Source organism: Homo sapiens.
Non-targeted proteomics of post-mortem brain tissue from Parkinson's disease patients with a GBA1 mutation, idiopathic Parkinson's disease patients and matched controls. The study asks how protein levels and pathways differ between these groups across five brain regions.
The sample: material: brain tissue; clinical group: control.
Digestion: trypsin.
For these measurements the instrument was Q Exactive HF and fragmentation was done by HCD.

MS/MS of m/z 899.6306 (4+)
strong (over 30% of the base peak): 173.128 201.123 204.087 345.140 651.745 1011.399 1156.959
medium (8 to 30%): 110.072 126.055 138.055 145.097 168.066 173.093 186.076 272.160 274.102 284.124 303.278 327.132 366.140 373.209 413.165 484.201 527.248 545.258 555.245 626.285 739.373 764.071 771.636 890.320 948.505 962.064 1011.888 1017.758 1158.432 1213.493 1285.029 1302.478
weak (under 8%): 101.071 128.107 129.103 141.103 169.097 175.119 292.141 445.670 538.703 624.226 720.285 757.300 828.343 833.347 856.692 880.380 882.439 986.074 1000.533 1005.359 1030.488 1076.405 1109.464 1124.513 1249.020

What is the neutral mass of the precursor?
Multiplying (m/z − 1.00728) by 4 gives a neutral mass of 3594.493 Da.

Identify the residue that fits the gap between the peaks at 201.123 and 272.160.
The peaks are 71.037 apart, matching alanine (A) with residue mass 71.037.

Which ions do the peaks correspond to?
175.119 (y1), 624.226 (y4), 890.320 (y6), 445.670 (y6++), 1005.359 (y7), 1076.405 (y8), 538.703 (y8++), 1302.478 (y10), 651.745 (y10++), 1011.399 (y16++), 720.285 (y17+++), 1156.959 (y19++), 771.636 (y19+++), 1213.493 (y20++), 1249.020 (y21++), 856.692 (y22+++), 880.380 (y23+++), 1017.758 (y27+++), 201.123 (b2), 272.160 (b3), 373.209 (b4), 545.258 (b6), 527.248 (b6-H2O), 173.128 (a2), 141.103 (internal-PA-CO), 145.097 (internal-AT-CO), 169.097 (internal-PA), 173.093 (internal-AT), 274.102 (internal-TGD), 284.124 (internal-DPA), 292.141 (internal-PGH), 327.132 (internal-QDT-H2O), 345.140 (internal-QDT), 413.165 (internal-PADE), 555.245 (internal-PADEAA), 101.071 (imm. Q), 110.072 (imm. H)

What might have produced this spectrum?
TVATGDPADEAAALPGHPQDTYDPEADHEC[Carbamidomethyl]C[Carbamidomethyl]ER (99%)

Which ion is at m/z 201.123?
m/z 201.123: b2, the first 2 residues (TV), charge 1+.